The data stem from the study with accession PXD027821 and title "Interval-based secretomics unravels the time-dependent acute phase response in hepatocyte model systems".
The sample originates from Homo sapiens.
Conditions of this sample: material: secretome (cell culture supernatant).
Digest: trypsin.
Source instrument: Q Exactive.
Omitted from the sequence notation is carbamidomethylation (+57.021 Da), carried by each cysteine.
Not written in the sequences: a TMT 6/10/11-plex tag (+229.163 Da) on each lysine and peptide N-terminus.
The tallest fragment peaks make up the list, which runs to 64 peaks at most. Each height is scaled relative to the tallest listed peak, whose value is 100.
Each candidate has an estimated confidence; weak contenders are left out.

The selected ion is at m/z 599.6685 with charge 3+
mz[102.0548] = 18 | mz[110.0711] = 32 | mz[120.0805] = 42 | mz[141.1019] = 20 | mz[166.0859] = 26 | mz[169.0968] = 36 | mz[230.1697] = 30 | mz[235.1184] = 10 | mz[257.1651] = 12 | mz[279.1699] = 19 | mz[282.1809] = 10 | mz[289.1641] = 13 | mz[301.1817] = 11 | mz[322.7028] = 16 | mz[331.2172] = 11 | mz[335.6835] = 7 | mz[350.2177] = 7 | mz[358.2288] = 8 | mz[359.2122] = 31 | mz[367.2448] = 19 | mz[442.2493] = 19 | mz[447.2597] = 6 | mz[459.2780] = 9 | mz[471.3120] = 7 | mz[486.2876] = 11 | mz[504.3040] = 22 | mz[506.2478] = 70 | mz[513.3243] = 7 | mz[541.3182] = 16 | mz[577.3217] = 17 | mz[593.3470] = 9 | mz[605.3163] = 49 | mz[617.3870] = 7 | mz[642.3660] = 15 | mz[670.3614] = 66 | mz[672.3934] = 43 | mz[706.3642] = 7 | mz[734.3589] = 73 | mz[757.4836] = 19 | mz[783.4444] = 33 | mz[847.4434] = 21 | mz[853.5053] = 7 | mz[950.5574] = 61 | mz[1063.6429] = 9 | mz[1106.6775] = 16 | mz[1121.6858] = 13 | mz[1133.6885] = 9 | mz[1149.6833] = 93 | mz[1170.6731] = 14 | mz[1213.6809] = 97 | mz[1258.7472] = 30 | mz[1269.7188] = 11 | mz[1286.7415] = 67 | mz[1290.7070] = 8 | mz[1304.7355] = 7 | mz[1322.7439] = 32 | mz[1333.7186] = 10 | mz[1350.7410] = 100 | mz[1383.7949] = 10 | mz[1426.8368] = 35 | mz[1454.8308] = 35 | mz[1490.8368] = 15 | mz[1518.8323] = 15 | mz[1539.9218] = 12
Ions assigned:
- 166.09: y1
- 279.17: y2
- 447.26: y4
- 853.51: y7
- 950.56: y8
- 1063.64: y9
- 359.21: b1
- 506.25: b2
- 605.32: b3
- 734.36: b4
- 847.44: b5
- 1213.68: b8
- 1350.74: b9
- 1518.83: b11
- 442.25: b2-CH4SO
- 541.32: b3-CH4SO
- 670.36: b4-CH4SO
- 783.44: b5-CH4SO
- 1149.68: b8-CH4SO
- 1286.74: b9-CH4SO
- 1333.72: b9-NH3
- 1383.79: b10-CH4SO
- 1454.83: b11-CH4SO
- 331.22: a1
- 577.32: a3
- 706.36: a4
- 1322.74: a9
- 1490.84: a11
- 141.10: internal-PA-CO
- 169.10: internal-PA
- 235.12: internal-HP
- 282.18: internal-PAL
- 367.24: internal-PLR
- 504.30: internal-PLRH
- 672.39: internal-PLRHPA
- 102.05: imm. E
- 110.07: imm. H
- 120.08: imm. F
- 230.17: whole tag
Sequence: EM(ox)VELPLRHPALF
Estimated confidence: 99%
PTMs: oxidation on M2
Formula: C80[13C]4H134N19[15N]O21S
Explained intensity: 81%
Source protein: Transitional endoplasmic reticulum ATPase (VCP, P55072)
Organism: Homo sapiens
Cleavage: one end was not made by the enzyme
Order not shown by the fragments: L7-R8, P10-A11